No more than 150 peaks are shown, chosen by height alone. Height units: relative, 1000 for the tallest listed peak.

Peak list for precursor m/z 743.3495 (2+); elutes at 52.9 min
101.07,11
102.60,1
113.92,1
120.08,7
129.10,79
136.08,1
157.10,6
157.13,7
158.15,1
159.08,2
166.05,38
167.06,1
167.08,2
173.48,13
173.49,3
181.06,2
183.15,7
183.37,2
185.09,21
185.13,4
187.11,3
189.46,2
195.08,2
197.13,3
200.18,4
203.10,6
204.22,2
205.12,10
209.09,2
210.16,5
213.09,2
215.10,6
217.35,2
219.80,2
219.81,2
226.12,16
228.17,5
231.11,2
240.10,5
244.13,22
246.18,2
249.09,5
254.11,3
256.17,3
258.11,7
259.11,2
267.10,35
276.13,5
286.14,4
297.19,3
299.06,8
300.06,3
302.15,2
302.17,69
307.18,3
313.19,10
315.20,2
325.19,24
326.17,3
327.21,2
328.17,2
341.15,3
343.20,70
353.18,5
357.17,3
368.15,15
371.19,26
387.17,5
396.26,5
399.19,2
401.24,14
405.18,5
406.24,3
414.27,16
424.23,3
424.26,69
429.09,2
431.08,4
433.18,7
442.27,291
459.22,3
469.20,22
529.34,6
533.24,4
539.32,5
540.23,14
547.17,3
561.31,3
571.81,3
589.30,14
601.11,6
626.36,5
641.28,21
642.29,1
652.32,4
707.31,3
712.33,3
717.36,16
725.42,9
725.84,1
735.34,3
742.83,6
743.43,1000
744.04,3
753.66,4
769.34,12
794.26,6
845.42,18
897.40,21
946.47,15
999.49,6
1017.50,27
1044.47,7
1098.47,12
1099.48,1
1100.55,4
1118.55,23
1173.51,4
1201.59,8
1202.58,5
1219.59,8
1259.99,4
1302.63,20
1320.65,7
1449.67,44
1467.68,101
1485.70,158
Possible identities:
1) ALQEFQQTATTTM(ox)	confident, 99%
Elemental formula: C62H100N16O24S | Precursor mass error: +1.8 ppm | Intensity explained: 17% | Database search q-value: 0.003 | Organism: Homo sapiens
Interpreted peaks: y1 = 166.05, y2 = 267.10, y3 = 368.15, y4 = 469.20, y5 = 540.23, y6 = 641.28, y7 = 769.34, y8 = 897.40, y9 = 1044.47, y10 = 1173.51, b2 = 185.13, b3 = 313.19, b5 = 589.30, b6 = 717.36, b7 = 845.42, b8 = 946.47, b9 = 1017.50, b10 = 1118.55, b11 = 1219.59, b12 = 1320.65, y2-CH4SO = 203.10, y2-H2O = 249.09, b9-H2O = 999.49, b10-H2O = 1100.55, b11-H2O = 1201.59, b12-H2O = 1302.63, a2 = 157.13, a5 = 561.31, LQE-H2O internal = 353.18, LQE internal = 371.19, QEF-H2O internal = 387.17, QEF internal = 405.18, QEFQ internal = 533.24, imm(Q) = 101.07, imm(F) = 120.08, y1 iso1 = 167.06, y6 iso1 = 642.29

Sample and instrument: Organism(s): Homo sapiens. Recorded for this sample: run type: fraction series; strain: SK-N-MC expressing HLA-A*02:01; material: cells; health: Ewing sarcoma; treatment: untreated; extract: HLA class I peptides (bb7.2 immunoprecipitation); fraction: 7. Undigested sample; no protease applied. These spectra were measured on Orbitrap Fusion.